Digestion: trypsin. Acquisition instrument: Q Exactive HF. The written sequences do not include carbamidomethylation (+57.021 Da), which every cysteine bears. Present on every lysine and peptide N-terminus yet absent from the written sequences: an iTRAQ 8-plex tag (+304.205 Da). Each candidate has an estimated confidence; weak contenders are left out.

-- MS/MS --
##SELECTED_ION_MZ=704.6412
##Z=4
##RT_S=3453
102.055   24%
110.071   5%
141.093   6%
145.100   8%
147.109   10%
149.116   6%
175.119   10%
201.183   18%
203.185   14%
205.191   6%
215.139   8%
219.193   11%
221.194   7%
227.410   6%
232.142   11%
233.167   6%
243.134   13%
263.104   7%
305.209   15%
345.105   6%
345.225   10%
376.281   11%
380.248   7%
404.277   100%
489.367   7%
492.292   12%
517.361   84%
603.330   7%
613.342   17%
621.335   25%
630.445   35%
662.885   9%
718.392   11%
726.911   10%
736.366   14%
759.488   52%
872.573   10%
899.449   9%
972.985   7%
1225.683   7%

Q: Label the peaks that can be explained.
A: Imm-E at 102.055, y1 at 175.119, int IE-CO at 215.139, y2 at 232.142, int IE at 243.134, int FD at 263.104, int DND at 345.105, y3 at 345.225, a1 at 376.281, b1 at 404.277, a2 at 489.367, y4 at 492.292, b2 at 517.361, y5-H2O at 603.330, y8 2+ at 613.342, y5 at 621.335, b3 at 630.445, y9 2+ at 662.885, y10-NH3 2+ at 718.392, y10 2+ at 726.911, y6 at 736.366, b4 at 759.488, b5 at 872.573, y8 at 1225.683

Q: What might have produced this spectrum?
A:
1. VIIELFDNDQVGKDEFLGR (confident)